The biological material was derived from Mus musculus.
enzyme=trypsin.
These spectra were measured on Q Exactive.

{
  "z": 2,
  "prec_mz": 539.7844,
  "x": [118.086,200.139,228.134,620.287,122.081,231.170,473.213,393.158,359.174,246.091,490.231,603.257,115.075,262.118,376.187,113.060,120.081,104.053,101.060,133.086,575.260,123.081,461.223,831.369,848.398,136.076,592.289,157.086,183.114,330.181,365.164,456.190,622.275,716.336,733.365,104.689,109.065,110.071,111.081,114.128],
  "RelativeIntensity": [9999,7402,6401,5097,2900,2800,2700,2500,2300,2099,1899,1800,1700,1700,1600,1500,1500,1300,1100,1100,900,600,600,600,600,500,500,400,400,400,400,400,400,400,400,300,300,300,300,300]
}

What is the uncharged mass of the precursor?
It comes to 1077.554 Da, via (m/z − 1.00728) × 2.

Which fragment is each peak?
Imm-M = 104.053; y_1 = 118.086; Imm-F = 120.081; a_2 = 200.139; b_2 = 228.134; y_2 = 231.170; int(MN) = 246.091; int(NF) = 262.118; b_3 = 359.174; int(FID) = 376.187; int(MNF) = 393.158; b_4-NH3 = 456.190; b_4 = 473.213; int(NFID) = 490.231; a_5 = 592.289; b_5-NH3 = 603.257; b_5 = 620.287; b_6-NH3 = 716.336; b_6 = 733.365; b_7-NH3 = 831.369; b_7 = 848.398

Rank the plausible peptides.
NIMNFIDIV
ID confidence: confident, 99%

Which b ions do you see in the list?
b2, b3, b4, b5, b6 and b7.

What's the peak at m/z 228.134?
The identity of the m/z 228.134 peak is b_2: the first 2 residues (NI), charge 1+.

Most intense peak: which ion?
m/z 118.086 is labelled y_1, which refers to the last residue (V), charge 1+.

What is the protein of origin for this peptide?
Potassium voltage-gated channel subfamily A member 1 (Kcna1, P16388), residues 252 to 260.